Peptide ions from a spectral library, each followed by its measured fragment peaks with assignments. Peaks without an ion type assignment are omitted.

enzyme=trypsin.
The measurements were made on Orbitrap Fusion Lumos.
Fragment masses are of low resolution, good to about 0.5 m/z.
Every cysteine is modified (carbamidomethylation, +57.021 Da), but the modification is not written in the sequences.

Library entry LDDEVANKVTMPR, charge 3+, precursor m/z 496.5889
201.2 934 [a2]
272.2 765 [y2]
403.2 762 [y3]
458.9 2218 [y8++]
504.3 2837 [y4]
508.5 2260 [y9++]
573.1 1388 [y10++]
603.3 2491 [y5]
630.5 6113 [y11++]
688.1 10000 [y12++]
731.6 1111 [y6]
845.6 1573 [y7]
916.6 2319 [y8]
Match confidence: firm

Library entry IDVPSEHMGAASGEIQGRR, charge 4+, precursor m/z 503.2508
175.2 291 [y1]
229.2 659 [b2]
315.2 232 [y5++]
529.5 1288 [y15+++]
551.5 1857 [y11++]
555.9 854 [y16-H2O+++]
561.8 10000 [y16+++]
594.8 1755 [y17+++]
617.0 1874 [y12++]
685.6 1793 [y13++]
750.1 912 [y14++]
793.6 2310 [y15++]
842.1 3030 [y16++]
Match confidence: firm

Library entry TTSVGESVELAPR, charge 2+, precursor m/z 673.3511
185.1 316 [b2-H2O]
203.2 415 [b2]
254.1 470 [y2-H2O]
272.2 1874 [y2 or b3-H2O]
290.2 281 [b3]
343.2 952 [y3]
371.2 542 [b4-H2O]
456.3 700 [y4]
563.4 305 [y11-H2O++]
585.4 1250 [y5]
664.5 435 [p-H2O++]
684.4 968 [y6]
771.5 3086 [y7]
900.5 1747 [y8]
939.6 432 [y9-H2O]
957.5 10000 [y9]
1056.6 2358 [y10]
1125.7 193 [y11-H2O]
1143.6 4553 [y11]
Match confidence: firm

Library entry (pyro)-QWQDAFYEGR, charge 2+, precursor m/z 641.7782
232.2 1674 [y2]
270.1 1030 [a2]
280.2 452 [b2-H2O]
298.2 2311 [b2]
361.2 2036 [y3]
398.3 377 [a3]
426.2 3020 [b3]
484.4 1937 [y8-H2O++]
513.3 524 [a4]
524.3 8867 [y4]
541.2 7241 [b4]
584.3 401 [a5]
595.4 389 [b5-NH3]
612.3 2402 [b5]
671.3 10000 [y5]
742.4 4849 [y6]
759.3 370 [b6]
839.5 639 [y7-H2O]
857.4 9473 [y7]
968.5 1530 [y8-NH3]
985.6 934 [y8]
Match confidence: firm

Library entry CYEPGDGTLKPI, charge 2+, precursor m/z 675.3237
229.2 2983 [y2]
296.2 5410 [a2]
324.2 2959 [b2]
357.3 762 [y3]
435.3 659 [b3-H2O]
449.4 996 [y9++]
453.2 4229 [b3]
628.5 897 [y6]
800.5 916 [y8]
879.5 900 [y9-H2O]
897.5 10000 [y9]
975.4 793 [b9-H2O]
993.5 944 [b9]
1008.6 1354 [y10-H2O]
1026.6 2249 [y10]
Match confidence: firm

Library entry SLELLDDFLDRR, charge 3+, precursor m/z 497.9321
173.1 2255 [a2]
201.1 661 [b2]
330.2 289 [b3]
331.3 800 [y2]
353.7 1201 [y5++]
411.3 1396 [y6++]
468.8 926 [y7++]
525.5 1826 [y8++]
582.0 3782 [y9++]
637.6 2651 [y10-H2O++]
646.6 10000 [y10++]
703.1 382 [y11++]
919.5 475 [y7-NH3]
1032.5 220 [y8-NH3]
Match confidence: firm